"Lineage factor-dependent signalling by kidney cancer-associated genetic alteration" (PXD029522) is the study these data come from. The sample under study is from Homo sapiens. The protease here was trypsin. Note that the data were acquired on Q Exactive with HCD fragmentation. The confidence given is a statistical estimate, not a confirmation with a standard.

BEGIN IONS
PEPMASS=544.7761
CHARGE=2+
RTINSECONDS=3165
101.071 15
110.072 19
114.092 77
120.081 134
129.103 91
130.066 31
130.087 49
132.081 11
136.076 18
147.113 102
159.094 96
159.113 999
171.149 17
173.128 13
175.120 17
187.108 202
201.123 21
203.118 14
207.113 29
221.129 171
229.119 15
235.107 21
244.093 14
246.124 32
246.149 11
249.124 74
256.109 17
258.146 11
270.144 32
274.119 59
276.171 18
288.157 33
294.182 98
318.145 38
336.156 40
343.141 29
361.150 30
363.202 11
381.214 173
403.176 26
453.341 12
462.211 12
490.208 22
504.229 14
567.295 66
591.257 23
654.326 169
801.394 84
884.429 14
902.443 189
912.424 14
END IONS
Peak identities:
120.081 immonium F
129.103 y1-H2O
130.087 y1-NH3
147.113 y1
159.094 immonium W
159.113 a2
173.128 int(VT-CO)
187.108 b2
201.123 int(VT)
207.113 int(FS-CO)
221.129 int(TF-CO)
235.107 int(FS)
246.124 int(SW-CO)
249.124 int(TF)
256.109 int(SW-H2O)
270.144 b3-H2O
274.119 int(SW)
276.171 y2-H2O
288.157 b3
294.182 y2
318.145 int(TFS-H2O)
336.156 int(TFS)
343.141 int(SWS-H2O)
361.150 int(SWS)
363.202 y3-H2O
381.214 y3
567.295 y4
654.326 y5
801.394 y6
884.429 y7-H2O
902.443 y7
Putative IDs:
1) SVTFSWSFK (0.99)
Modified residues: none
Molecular formula: C53H73N11O14
Theoretical neutral mass: 1087.5338 Da
Matched intensity: 89%
Backbone bonds with an ion: 7 of 8
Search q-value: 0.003
Cleavage: one end was not made by the enzyme